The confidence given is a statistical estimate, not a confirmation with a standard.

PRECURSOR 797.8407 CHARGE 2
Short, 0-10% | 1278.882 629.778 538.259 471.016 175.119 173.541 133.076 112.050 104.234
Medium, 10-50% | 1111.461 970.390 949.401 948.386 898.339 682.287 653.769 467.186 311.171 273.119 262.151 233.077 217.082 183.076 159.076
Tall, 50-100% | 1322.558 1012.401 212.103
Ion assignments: {"y1 +R": 175.119, "y2 +S": 262.151, "y6": 682.287, "y9 +NTD": 1012.401, "y10 +V": 1111.461, "y12 +PN": 1322.558, "b2 +TG": 159.076, "b3 +N": 273.119, "b5-NH3": 467.186, "internal NP": 212.103, "internal TD": 217.082, "internal PNV": 311.171}
Best candidate: TGNPNVNTDGTM[Oxidation]DSR
Reliability: very high
Runners-up: none found
Formula: C60H99N21O28S; Monoisotopic mass: 1593.6689 Da; Mass error: -1.3 ppm; Intensity explained: 71%; Bonds covered: 7 of 14; Source protein: Acetylcholinesterase (ache, Q9DDE3); Order not fixed by the main ion series: T1-G2, P4-N5, N7-D9, G10-D13

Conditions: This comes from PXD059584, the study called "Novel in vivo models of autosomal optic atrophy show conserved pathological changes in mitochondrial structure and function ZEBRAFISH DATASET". This one is from Danio rerio. Sample conditions: material: larval heads. The proteins underwent trypsin digestion. Instrument for these spectra: Q Exactive. Fragments with a clear isotope pattern were recalculated as singly charged ions.